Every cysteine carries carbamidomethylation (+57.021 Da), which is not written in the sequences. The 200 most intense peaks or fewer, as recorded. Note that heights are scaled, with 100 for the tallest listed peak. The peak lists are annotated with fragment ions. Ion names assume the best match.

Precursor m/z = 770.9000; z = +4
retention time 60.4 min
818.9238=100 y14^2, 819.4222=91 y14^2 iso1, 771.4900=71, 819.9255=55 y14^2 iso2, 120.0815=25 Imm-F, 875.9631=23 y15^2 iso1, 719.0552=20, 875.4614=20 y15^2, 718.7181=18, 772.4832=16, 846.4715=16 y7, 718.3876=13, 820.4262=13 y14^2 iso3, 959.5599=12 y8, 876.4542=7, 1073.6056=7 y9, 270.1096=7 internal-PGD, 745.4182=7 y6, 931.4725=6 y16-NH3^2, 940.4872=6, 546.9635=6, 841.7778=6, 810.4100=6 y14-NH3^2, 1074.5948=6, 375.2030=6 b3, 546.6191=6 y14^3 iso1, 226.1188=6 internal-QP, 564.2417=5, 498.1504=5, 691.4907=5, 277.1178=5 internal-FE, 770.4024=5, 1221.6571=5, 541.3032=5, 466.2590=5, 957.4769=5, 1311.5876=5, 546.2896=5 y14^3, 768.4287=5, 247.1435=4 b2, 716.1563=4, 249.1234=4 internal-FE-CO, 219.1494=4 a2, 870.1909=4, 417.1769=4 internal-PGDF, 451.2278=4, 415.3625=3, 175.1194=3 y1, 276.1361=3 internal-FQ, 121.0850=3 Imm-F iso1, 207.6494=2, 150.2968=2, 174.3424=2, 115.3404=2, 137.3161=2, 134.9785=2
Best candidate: VFQPSPLASQFELPGDFFNLTAEEIKR (prob. 0.90)
Chemical formula: C143H214N34O42; Error: +1.8 ppm; Bond coverage: 9 of 26

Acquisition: The analysed material came from Homo sapiens. The digesting enzyme was trypsin. The technique used to fragment the peptides was HCD.